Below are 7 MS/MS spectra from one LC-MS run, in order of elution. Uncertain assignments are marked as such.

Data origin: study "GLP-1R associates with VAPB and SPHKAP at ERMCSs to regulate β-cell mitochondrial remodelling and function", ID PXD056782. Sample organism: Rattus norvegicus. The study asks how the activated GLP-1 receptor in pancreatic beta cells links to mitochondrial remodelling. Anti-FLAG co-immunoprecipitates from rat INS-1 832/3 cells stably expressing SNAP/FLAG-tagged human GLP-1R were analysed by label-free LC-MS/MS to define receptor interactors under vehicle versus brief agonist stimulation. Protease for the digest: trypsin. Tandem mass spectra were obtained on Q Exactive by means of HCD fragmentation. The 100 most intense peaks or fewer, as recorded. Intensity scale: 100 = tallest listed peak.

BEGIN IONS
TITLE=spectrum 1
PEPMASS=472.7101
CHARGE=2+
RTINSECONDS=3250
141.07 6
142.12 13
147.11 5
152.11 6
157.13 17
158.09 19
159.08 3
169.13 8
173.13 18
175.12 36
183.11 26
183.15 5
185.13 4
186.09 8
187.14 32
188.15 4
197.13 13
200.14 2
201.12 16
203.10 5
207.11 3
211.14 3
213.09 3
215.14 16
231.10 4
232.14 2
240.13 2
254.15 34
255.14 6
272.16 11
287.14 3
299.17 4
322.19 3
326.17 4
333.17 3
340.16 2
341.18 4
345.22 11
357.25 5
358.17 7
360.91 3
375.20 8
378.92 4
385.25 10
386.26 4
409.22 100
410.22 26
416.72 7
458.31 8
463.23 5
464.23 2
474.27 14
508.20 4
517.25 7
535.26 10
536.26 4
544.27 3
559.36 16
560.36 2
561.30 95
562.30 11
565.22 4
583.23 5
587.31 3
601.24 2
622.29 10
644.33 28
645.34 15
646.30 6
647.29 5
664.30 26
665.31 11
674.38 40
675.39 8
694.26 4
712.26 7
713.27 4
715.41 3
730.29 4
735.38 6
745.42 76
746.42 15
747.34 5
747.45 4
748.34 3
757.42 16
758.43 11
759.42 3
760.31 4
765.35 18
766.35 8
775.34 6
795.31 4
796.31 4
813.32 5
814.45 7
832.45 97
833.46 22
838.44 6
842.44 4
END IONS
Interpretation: LTEGC[+31.9898]SFR, probability 0.90
Matched peaks: y1-17 158.09, y1 175.12, a2 187.14, a2 M+1 188.15, b2-18 197.13, b2 215.14, y2 322.19, b3-18 326.17, y3 409.22, y3 M+1 410.22, y5-18 583.23, y5 601.24, y6-18 712.26, y6 730.29, y7-18 813.32

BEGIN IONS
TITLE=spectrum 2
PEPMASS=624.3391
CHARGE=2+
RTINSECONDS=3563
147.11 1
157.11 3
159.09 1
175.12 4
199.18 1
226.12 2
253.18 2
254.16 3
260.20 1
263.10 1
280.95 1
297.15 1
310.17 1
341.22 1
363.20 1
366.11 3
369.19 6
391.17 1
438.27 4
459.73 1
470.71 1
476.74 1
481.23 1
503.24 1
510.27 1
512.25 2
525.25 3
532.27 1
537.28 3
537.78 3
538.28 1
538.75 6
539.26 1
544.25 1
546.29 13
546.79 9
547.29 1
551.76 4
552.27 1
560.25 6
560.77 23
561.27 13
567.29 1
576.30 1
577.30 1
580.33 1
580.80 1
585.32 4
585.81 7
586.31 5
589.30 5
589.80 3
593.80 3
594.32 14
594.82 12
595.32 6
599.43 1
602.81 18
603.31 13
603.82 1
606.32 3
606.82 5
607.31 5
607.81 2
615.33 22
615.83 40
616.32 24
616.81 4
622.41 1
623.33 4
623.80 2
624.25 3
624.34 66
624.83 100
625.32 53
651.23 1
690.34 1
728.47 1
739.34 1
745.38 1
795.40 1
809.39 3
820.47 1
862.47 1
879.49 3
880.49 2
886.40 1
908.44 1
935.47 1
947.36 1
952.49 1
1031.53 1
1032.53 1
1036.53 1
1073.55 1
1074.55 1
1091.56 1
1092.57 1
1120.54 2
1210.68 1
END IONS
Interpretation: RPDEEVLVLR, carrying a sodium ion in place of a proton (+21.982 Da) at an undetermined site, probability 0.90
Matched peaks: y1-18 157.11, y1 175.12, b2 254.16, b3 369.19, b9^2 537.28, b9^2 M+1 537.78, y9^2 546.29, y9^2 M+1 546.79, y9^2 M+2 547.29, y5 599.43, prec-18^2 615.33, prec-17^2 615.83, prec^2 624.34, y6 728.47, y7 879.49, b9 1073.55, b9 M+1 1074.55, y9 1091.56

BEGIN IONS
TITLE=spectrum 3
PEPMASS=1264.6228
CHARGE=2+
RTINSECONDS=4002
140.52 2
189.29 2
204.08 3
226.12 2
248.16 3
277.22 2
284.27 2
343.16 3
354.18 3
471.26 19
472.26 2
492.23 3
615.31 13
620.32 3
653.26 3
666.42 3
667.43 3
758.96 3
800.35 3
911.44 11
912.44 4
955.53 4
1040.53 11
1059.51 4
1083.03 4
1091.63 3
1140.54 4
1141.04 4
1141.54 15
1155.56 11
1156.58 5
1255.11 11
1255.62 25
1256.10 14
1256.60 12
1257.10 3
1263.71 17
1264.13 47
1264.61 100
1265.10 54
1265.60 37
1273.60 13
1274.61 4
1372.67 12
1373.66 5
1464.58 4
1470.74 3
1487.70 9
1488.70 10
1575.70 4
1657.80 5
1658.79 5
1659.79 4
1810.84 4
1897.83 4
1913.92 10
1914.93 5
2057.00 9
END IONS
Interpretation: KLGGDGSPTQVDVSQFGSFKEDTK at M+1, probability 0.90
Matched peaks: y2 248.16, QVD internal 343.16, b5 471.26, b5 M+1 472.26, y4 492.23, b7 615.31, y5 620.32, y8 911.44, y8 M+1 912.44, b11 1040.53, b21^2 1083.03, b22^2 1140.54, b22^2 M+1 1141.04, b12 1155.56, prec-18^2 1255.11, prec-17^2 1255.62, y11 1273.60, y11 M+1 1274.61, y12 1372.67, y13 1487.70, y13 M+1 1488.70, y19 2057.00

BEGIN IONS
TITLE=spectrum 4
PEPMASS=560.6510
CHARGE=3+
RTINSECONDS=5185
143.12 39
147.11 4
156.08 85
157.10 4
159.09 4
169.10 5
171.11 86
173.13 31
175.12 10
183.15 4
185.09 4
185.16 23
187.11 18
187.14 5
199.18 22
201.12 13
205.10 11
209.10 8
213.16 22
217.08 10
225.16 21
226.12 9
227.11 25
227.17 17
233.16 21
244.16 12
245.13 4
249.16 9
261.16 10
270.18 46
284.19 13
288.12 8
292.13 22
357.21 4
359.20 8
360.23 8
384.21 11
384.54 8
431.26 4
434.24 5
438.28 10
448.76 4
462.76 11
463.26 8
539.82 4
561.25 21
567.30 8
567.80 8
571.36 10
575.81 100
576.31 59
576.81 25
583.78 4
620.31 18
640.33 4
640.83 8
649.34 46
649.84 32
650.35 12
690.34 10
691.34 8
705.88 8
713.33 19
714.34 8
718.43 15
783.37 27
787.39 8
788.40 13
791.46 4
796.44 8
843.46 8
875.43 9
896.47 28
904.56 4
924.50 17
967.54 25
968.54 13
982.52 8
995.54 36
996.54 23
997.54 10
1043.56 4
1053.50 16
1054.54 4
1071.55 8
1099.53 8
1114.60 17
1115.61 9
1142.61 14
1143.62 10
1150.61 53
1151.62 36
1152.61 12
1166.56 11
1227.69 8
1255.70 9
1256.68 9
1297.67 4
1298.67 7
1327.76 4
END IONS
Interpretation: VAVLFPALRPGGFQAH, probability 0.99
Matched peaks: a2 143.12, y1 156.08, PA internal 169.10, b2 171.11, VL-28 internal 185.16, GF internal 205.10, y2-18 209.10, VL internal 213.16, y2 227.11, LF-28 internal 233.16, FP internal 245.13, LF internal 261.16, b3 270.18, AVL internal 284.19, VLF internal 360.23, AVLF internal 431.26, PALR internal 438.28, y11-17^2 567.30, y11-17^2 M+1 567.80, y11^2 575.81, y11^2 M+1 576.31, y11^2 M+2 576.81, y12-17^2 640.83, y12^2 649.34, y12^2 M+1 649.84, y12^2 M+2 650.35, y13^2 705.88, y7 713.33, y7 M+1 714.34, y9 982.52, y11 1150.61, y11 M+1 1151.62, y12 1297.67

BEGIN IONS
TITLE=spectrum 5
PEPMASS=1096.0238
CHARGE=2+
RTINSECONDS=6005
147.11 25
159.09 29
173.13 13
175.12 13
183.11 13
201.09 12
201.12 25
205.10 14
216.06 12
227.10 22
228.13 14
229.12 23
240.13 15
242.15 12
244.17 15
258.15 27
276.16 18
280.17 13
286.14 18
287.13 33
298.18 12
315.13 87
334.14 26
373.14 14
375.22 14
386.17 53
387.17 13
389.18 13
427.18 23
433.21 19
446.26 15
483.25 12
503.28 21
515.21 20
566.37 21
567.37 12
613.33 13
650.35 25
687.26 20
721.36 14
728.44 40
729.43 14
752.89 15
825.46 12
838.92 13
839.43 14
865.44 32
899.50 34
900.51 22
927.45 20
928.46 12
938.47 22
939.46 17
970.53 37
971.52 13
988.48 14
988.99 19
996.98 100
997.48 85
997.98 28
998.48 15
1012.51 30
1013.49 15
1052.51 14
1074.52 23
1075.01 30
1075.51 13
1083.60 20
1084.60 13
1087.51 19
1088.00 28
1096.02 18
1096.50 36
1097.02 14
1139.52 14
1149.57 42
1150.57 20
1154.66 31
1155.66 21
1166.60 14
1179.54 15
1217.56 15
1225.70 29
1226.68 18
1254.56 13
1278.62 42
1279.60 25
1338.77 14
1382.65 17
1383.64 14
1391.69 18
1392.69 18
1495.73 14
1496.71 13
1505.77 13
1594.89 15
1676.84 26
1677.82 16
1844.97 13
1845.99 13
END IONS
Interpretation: [+43.0058]-GDVAEGDLIEHFSQFGAVEK, probability 0.90
Matched peaks: y1 147.11, b2 216.06, GAV internal 228.13, y2-18 258.15, y2 276.16, DVA internal 286.14, a3 287.13, b3 315.13, AEGD internal 373.14, y3 375.22, b4 386.17, b4 M+1 387.17, y4 446.26, y5 503.28, b5 515.21, y6 650.35, b7 687.26, y13^2 752.89, y15^2 838.92, y15^2 M+1 839.43, y8 865.44, y18^2 988.48, y18^2 M+1 988.99, y9 1012.51, prec-17^2 1087.51, prec-17^2 M+1 1088.00, prec^2 1096.02, y10 1149.57, y10 M+1 1150.57, b11 1179.54, y11 1278.62, y12 1391.69, y12 M+1 1392.69, y15 1676.84

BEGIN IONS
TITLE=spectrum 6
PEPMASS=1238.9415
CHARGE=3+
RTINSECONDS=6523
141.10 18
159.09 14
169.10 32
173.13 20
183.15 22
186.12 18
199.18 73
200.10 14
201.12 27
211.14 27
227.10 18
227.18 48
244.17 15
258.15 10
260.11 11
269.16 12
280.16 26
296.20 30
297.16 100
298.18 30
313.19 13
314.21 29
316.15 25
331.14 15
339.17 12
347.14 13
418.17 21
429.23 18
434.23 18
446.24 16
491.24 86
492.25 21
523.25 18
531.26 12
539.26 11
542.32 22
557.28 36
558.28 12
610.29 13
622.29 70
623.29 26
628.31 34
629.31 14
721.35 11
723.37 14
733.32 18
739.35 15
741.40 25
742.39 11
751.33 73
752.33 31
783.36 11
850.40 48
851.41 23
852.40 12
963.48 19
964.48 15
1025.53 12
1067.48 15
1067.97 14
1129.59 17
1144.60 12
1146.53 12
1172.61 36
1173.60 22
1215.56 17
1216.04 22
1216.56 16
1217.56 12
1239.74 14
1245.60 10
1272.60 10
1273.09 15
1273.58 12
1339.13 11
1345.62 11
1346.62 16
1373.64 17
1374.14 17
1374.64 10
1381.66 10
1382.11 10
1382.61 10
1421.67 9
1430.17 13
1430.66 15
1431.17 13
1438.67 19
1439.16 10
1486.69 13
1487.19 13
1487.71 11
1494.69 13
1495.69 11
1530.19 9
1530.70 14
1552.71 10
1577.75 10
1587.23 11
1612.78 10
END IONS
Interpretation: IISLDPSDCLQPLSMQALPAQPESLCIVEMGGTEK at M+1, probability 0.60 or IISLDPSDCLQPLSMQ[+0.9840]ALPAQPESLCIVEMGGTEK, probability 0.10 or IISLDPSDCLQPLSMQALPAQ[+0.9840]PESLCIVEMGGTEK, probability 0.10 or IISLDPSDCLQ[+0.9840]PLSMQALPAQPESLCIVEMGGTEK, probability 0.05
The 1 Da shift has two readings: isotope or deamidation.
Matched peaks (best match): a2 199.18, b2 227.18, y2-18 258.15, b3-18 296.20, PAQ internal 297.16, QAL internal 313.19, b3 314.21, SLD internal 316.15, MQA internal 331.14, SMQ internal 347.14, SMQA internal 418.17, y4 434.23, y5 491.24, y5 M+1 492.25, PAQPE internal 523.25, b5 542.32, PLSMQ internal 557.28, PLSMQ internal M+1 558.28, y6 622.29, y6 M+1 623.29, PLSMQA internal 628.31, PLSMQA internal M+1 629.31, y7-18 733.32, y7 751.33, y7 M+1 752.33, y8 850.40, y8 M+1 851.41, y8 M+2 852.40, y9 963.48, y9 M+1 964.48, y30-18^2 1577.75

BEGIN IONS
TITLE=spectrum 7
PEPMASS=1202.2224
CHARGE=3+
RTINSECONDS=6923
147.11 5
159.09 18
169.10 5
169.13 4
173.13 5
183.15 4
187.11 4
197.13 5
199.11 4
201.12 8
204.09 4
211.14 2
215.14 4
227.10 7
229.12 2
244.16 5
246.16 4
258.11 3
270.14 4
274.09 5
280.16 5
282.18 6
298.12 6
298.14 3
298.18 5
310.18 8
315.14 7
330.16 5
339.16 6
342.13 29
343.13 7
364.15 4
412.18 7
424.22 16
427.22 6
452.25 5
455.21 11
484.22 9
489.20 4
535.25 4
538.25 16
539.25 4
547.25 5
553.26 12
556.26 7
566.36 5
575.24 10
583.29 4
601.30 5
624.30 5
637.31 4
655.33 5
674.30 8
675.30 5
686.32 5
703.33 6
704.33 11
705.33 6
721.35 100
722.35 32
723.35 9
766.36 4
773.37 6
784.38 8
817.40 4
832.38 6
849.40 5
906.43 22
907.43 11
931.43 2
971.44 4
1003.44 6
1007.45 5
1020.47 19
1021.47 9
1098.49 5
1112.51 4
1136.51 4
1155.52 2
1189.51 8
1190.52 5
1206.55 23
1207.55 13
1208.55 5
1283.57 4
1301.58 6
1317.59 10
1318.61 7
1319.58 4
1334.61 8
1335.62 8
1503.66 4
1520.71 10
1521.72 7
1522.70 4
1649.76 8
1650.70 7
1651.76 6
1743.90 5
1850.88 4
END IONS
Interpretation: unidentified